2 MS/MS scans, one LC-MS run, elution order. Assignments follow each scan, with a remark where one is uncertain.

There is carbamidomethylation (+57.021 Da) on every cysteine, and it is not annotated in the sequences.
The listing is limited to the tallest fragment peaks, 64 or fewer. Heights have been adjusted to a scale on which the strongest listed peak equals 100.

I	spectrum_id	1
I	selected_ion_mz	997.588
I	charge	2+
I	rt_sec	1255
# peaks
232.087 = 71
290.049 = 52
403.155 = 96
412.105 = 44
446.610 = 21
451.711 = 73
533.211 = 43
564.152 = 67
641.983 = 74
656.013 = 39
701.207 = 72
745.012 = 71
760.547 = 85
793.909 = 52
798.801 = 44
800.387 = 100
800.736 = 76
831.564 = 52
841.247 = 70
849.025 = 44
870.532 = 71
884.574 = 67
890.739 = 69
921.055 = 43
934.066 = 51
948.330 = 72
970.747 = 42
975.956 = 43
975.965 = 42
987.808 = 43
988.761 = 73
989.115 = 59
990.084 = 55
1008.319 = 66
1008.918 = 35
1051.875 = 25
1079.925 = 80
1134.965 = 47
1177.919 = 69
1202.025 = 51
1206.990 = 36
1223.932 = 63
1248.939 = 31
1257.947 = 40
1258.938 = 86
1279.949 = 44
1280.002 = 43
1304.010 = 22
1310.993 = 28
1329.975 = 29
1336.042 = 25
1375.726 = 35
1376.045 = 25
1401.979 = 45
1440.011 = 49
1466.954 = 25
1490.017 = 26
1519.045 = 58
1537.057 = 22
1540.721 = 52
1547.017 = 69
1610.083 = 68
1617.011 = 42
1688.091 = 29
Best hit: IVERRDALLVIQWNIR (0.60)
Ions assigned: -

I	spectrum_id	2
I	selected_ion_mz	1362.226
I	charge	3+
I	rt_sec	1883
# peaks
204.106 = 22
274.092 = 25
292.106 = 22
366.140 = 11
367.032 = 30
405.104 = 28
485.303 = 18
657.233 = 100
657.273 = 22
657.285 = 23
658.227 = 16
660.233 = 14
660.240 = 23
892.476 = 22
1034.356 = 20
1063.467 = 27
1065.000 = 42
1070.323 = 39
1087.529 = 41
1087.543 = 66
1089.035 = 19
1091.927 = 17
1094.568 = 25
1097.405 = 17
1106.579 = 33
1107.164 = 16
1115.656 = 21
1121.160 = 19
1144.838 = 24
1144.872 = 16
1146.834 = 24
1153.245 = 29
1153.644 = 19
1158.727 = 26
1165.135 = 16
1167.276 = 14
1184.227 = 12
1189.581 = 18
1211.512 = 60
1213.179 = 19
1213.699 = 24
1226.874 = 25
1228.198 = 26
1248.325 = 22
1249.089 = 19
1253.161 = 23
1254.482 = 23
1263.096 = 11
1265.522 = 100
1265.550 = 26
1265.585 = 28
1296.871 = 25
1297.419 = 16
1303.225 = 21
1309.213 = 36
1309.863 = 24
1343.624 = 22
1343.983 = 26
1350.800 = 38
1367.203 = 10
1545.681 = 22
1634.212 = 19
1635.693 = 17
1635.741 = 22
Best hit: not identified

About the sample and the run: Derived from Homo sapiens. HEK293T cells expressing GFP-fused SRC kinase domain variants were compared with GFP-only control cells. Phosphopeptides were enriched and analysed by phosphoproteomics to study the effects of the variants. Conditions of this sample: strain: HEK293T; material: cell lysate; extract: TiO2 phosphopeptide enrichment. The peptides result from digestion with trypsin.